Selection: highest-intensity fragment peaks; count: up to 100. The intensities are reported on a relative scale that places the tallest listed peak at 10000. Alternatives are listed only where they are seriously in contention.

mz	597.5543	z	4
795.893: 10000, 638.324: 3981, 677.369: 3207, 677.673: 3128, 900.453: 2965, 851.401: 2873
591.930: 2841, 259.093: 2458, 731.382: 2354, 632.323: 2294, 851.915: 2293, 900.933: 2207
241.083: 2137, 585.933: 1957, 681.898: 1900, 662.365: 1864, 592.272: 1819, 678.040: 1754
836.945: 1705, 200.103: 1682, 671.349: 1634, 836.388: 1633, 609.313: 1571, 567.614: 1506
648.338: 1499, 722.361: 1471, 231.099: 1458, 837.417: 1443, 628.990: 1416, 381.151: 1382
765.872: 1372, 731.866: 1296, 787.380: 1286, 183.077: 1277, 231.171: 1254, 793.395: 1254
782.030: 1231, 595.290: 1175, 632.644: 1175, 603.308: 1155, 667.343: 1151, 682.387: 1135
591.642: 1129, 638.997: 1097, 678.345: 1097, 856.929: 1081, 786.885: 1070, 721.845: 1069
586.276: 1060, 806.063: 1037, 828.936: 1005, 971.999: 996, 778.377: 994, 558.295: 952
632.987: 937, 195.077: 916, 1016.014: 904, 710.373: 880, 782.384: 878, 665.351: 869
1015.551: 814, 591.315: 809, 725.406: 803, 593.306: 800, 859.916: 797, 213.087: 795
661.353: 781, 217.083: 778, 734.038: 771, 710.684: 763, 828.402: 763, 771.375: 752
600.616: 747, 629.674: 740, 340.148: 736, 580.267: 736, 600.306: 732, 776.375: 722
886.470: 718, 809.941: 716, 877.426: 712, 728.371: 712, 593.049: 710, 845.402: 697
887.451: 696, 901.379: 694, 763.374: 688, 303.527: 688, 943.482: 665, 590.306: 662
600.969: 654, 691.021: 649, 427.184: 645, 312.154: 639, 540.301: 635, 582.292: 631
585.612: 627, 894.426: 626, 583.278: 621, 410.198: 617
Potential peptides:
* EEVSGNVSPGTRREYHTEKLV	90%
Modifications: none
Monoisotopic mass: 2386.1877 Da
Intensity explained: 20%
Bond coverage: 9 of 20
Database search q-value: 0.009
Protein match: Fibrinogen alpha chain (FGA, P02671)
Residues: 414-434
Protein's organism: Homo sapiens
Annotation:
231.099,a2
231.171,y2
241.083,b2-18
259.093,b2
340.148,b3-18
427.184,b4-18
558.295,y14(3+)
591.315,y15(3+)
591.642,y15(3+) 13C
593.049,p-18(4+)
593.306,p-17(4+)
600.306,b16(3+)
648.338,y17(3+)
677.369,y18(3+)
710.373,y19(3+)
793.395,y13(2+)
828.402,y14-17(2+)
836.945,y14(2+)
886.470,y15(2+)
943.482,y16(2+)
971.999,y17(2+)
1015.551,y18(2+)

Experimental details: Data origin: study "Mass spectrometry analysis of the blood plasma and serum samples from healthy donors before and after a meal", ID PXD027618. Derived from Homo sapiens. Conditions of this sample: material: blood serum; clinical group: healthy; extract: endogenous peptides (below 10 kDa ultrafiltrate, C18 desalted). These are peptides measured without any protease digest. Data acquired on Q Exactive HF.